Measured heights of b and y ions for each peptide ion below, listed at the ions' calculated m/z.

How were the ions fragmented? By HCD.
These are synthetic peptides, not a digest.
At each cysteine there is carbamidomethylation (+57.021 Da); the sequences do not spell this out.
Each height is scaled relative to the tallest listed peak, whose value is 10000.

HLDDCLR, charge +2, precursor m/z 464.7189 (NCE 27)
175.119,"900" [y1] | 251.150,"5200" [b2]
288.203,"200" [y2] | 366.177,"400" [b3]
448.234,"1801" [y3] | 481.204,"700" [b4]
563.261,"1600" [y4] | 641.235,"400" [b5]
678.288,"10000" [y5] | 754.319,"200" [b6]
791.372,"7998" [y6]

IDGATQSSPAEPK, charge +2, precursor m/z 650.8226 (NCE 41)
147.113,"1400" [y1] | 229.118,"3101" [b2]
244.166,"10000" [y2] | 286.140,"4399" [b3]
357.177,"600" [b4] | 373.208,"600" [y3]
541.298,"4399" [y5] | 628.330,"1100" [y6]
715.362,"1700" [y7] | 843.421,"400" [y8]
944.468,"600" [y9] | 1072.527,"300" [y11]

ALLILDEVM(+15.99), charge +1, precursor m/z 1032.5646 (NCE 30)
166.053,"1700" [y1] | 185.128,"2300" [b2]
265.122,"2800" [y2] | 298.213,"10000" [b3]
394.164,"500" [y3] | 411.297,"4600" [b4]
509.191,"800" [y4] | 524.381,"1000" [b5]
622.275,"600" [y5] | 639.408,"1000" [b6]
768.450,"1100" [b7]

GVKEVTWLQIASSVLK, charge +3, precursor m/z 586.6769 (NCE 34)
147.113,"1200" [y1] | 157.097,"300" [b2]
260.197,"2100" [y2] | 285.192,"300" [b3]
302.687,"100" [y6++] | 359.265,"800" [y3]
400.719,"600" [b7++] | 446.297,"1200" [y4]
457.261,"400" [b8++] | 513.303,"1700" [b5]
521.290,"200" [b9++] | 533.329,"3301" [y5]
604.366,"10000" [y6] | 614.351,"2500" [b6]
717.451,"8198" [y7] | 800.430,"5098" [b7]
845.509,"5298" [y8] | 913.514,"1500" [b8]
958.593,"800" [y9] | 1041.573,"1100" [b9]

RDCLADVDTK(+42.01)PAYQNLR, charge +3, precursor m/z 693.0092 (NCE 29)
175.119,"200" [y1] | 402.246,"200" [y3]
431.233,"3000" [y7++] | 516.285,"500" [y8++]
530.305,"400" [y4] | 545.250,"200" [b4]
616.287,"300" [b5] | 693.368,"3401" [y5]
731.314,"1400" [b6] | 764.405,"600" [y6]
830.383,"500" [b7] | 861.458,"10000" [y7]
945.409,"1300" [b8] | 1031.563,"300" [y8]
1046.457,"1100" [b9] | 1132.611,"200" [y9]
1216.563,"1100" [b10]

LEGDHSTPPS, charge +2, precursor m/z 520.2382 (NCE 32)
106.050,"300" [y1] | 203.103,"8501" [y2]
243.134,"1200" [b2] | 300.155,"10000" [y3]
370.664,"300" [y7++] | 419.190,"600" [b8++]
552.241,"1400" [b5] | 639.273,"800" [b6]
740.321,"4199" [y7] | 797.342,"700" [y8]
837.374,"600" [b8]

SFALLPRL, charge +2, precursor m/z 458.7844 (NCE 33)
235.108,"4099" [b2] | 306.145,"2600" [b3]
385.256,"3701" [y3] | 419.229,"300" [b4]
498.340,"3701" [y4] | 611.424,"4700" [y5]
682.461,"10000" [y6]

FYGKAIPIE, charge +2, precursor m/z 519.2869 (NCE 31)
148.060,"7798" [y1] | 261.145,"1300" [y2]
284.150,"1100" [b5++] | 311.139,"2000" [b2]
358.197,"10000" [y3] | 389.218,"3401" [b7++]
567.293,"3401" [b5] | 680.377,"6899" [b6]
727.435,"4700" [y7] | 777.429,"3000" [b7]
890.513,"3101" [b8]

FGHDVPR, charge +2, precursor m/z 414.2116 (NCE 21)
175.119,"100" [y1] | 205.097,"200" [b2]
272.172,"600" [y2] | 312.167,"10000" [y5++]
340.677,"3401" [y6++] | 342.156,"1000" [b3]
371.240,"1000" [y3] | 457.183,"500" [b4]
486.267,"2200" [y4] | 556.251,"300" [b5]
623.326,"500" [y5] | 680.347,"300" [y6]

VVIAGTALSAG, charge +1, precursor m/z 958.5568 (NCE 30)
199.144,"6567" [b2] | 312.228,"5522" [b3]
383.265,"4775" [b4] | 440.287,"1940" [b5]
541.334,"3730" [b6] | 612.372,"10000" [b7]
725.456,"2537" [b8] | 812.488,"746" [b9]

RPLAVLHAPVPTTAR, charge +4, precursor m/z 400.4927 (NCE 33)
175.119,"2300" [y1] | 246.156,"1000" [y2]
254.161,"400" [b2] | 273.156,"1400" [y5++]
347.204,"2900" [y3] | 367.245,"700" [b3]
394.250,"10000" [b7++] | 429.769,"7202" [b8++]
438.282,"1801" [b4] | 448.251,"3701" [y4]
478.295,"1801" [b9++] | 527.830,"1200" [b10++]
537.351,"2300" [b5] | 545.304,"2800" [y5]
650.435,"7700" [b6] | 787.494,"800" [b7]
858.531,"1500" [b8]

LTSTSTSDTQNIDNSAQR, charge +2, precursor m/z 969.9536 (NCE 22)
175.119,"2087" [y1] | 215.139,"769" [b2]
303.178,"1099" [y2] | 374.215,"1648" [y3]
403.219,"769" [b4] | 461.247,"2417" [y4]
490.251,"989" [b5] | 575.290,"2856" [y5]
690.317,"10000" [y6] | 768.848,"1318" [y14++]
793.357,"2087" [b8] | 803.401,"1758" [y7]
819.372,"2307" [y15++] | 862.888,"6704" [y16++]
894.405,"1099" [b9] | 913.412,"659" [y17++]
917.444,"4944" [y8] | 1022.464,"1538" [b10]
1045.502,"2856" [y9] | 1136.507,"1099" [b11]
1146.550,"3845" [y10] | 1249.591,"2747" [b12]
1261.577,"4724" [y11] | 1348.609,"6045" [y12]
1364.618,"1538" [b13] | 1449.656,"4065" [y13]
1478.661,"769" [b14] | 1536.688,"3076" [y14]
1724.768,"879" [y16] | 1764.788,"659" [b17]

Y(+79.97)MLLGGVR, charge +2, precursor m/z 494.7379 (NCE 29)
175.119,"700" [y1] | 274.187,"200" [y2]
307.703,"100" [y6++] | 331.209,"800" [y3]
375.077,"6401" [b2] | 388.230,"10000" [y4]
488.161,"1801" [b3] | 501.314,"8901" [y5]
601.246,"100" [b4] | 614.398,"9600" [y6]
745.439,"700" [y7]

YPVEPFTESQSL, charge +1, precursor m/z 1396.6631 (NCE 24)
489.234,"500" [b4] | 664.315,"300" [y6]
733.356,"1899" [b6] | 834.403,"1400" [b7]
908.436,"10000" [y8] | 963.446,"3601" [b8]
1037.479,"2500" [y9] | 1050.478,"1300" [b9]
1136.547,"400" [y10] | 1178.536,"3799" [b10]
1233.600,"800" [y11] | 1265.568,"2600" [b11]